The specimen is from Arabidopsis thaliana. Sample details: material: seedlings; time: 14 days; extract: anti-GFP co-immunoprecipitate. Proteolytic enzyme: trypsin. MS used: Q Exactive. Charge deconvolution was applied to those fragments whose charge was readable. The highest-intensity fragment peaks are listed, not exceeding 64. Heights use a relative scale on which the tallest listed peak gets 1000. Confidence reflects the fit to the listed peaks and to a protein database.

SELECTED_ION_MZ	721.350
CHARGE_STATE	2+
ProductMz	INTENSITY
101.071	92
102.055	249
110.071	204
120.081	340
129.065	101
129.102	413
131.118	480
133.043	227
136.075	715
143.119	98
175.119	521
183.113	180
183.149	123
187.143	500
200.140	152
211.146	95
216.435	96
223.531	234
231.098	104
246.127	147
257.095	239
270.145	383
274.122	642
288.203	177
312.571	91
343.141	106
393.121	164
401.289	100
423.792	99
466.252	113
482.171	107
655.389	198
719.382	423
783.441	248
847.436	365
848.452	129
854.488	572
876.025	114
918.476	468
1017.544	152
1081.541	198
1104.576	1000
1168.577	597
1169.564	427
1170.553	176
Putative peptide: IC[Carbamidomethyl]SYAQGM[Oxidation]NLLR (prob. 0.80); IC[Carbamidomethyl]SYAQGM[Oxidation]NLIR (prob. 0.15)
The I/L forms fit the peaks equally well.
Measured neutral mass: 1440.685 Da
Assignments (top candidate):
  1104.576 y10-CH4SO
  136.075 imm(Y)
  274.122 b2
  1168.577 y10
  854.488 y8-CH4SO
  175.119 y1
  918.476 y8
  719.382 y6
  847.436 y7
  783.441 y7-CH4SO
  133.043 imm(C(cam))
  655.389 y6-CH4SO
  1081.541 y9
  288.203 y2
  1017.544 y9-CH4SO
  246.127 a2
  482.171 internal C[Carbamidomethyl]SYA
  343.141 b3-H2O
  401.289 y3
  101.071 imm(Q)